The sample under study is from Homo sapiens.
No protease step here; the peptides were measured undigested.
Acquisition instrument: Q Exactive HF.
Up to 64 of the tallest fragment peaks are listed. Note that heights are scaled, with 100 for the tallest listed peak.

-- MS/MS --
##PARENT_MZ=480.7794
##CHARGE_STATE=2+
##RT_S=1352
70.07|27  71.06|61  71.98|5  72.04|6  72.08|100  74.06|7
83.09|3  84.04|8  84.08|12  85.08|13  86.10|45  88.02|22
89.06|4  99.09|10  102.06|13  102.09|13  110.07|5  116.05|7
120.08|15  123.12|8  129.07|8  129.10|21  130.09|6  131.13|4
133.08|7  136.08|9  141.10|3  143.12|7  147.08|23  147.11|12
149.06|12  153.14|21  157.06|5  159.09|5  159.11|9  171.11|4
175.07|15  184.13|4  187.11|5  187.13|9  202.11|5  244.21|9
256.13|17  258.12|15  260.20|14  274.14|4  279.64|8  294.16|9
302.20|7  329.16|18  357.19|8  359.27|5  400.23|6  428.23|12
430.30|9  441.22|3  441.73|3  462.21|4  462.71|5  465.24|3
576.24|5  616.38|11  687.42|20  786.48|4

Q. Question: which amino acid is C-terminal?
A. Residue: lysine (K).

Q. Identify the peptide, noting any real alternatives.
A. SSVAVALWK, probability 0.98

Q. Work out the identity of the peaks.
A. imm V 72.08; imm K-NH3 84.08; imm L/I 86.10; y1-H2O 129.10; y1-NH3 130.09; a2 147.08; y1 147.11; b2-H2O 157.06; imm W 159.09; b2 175.07; b3-H2O 256.13; b3 274.14; y5 616.38; y6 687.42; y7 786.48

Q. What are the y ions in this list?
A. y1, y5, y6 and y7.